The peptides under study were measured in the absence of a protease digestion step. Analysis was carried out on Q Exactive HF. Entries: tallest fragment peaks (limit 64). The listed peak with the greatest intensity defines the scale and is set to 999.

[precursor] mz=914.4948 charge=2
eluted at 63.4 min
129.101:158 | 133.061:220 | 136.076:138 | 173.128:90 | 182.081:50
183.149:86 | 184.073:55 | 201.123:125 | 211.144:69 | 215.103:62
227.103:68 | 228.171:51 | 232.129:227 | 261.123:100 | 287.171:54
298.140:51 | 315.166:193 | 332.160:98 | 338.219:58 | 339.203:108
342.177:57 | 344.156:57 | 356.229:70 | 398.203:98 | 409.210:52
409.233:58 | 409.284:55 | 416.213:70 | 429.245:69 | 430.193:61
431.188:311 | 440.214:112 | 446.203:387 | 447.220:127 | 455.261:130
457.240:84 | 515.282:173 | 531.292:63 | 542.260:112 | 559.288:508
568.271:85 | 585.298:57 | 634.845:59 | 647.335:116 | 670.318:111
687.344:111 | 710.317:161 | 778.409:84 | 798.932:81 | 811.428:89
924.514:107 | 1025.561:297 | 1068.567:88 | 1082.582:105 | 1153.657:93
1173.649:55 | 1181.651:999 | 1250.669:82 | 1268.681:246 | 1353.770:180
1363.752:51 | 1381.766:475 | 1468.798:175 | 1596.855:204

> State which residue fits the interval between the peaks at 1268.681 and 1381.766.
The peaks are 113.085 apart, matching leucine or isoleucine (L/I) with residue mass 113.084.

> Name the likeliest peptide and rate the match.
1) LPESVERLTGVSISQVN (99%)

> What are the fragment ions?
133.061: y1, 173.128: internal SI-CO, 183.149: a2, 201.123: internal SI, 211.144: b2, 215.103: y2-NH3, 227.103: internal PE, 232.129: y2, 315.166: internal SQV, 342.177: y3-H2O, 409.210: b4-H2O, 416.213: internal SISQ, 430.193: y4-NH3, 447.220: y4, 634.845: b12^2+, 647.335: y6, 798.932: b15^2+, 811.428: b7, 924.514: b8, 1025.561: b9, 1082.582: b10, 1153.657: a11, 1173.649: y11, 1181.651: b11, 1250.669: b12-H2O, 1268.681: b12, 1353.770: a13, 1363.752: b13-H2O, 1381.766: b13, 1468.798: b14, 1596.855: b15

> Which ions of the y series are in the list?
y1, y2, y4, y6 and y11.

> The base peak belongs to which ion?
m/z 1181.651 is labelled b11, which refers to the first 11 residues (LPESVERLTGV), charge 1+.

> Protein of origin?
Flotillin-1 (FLOT1, O75955, Homo sapiens), residues 404 to 420.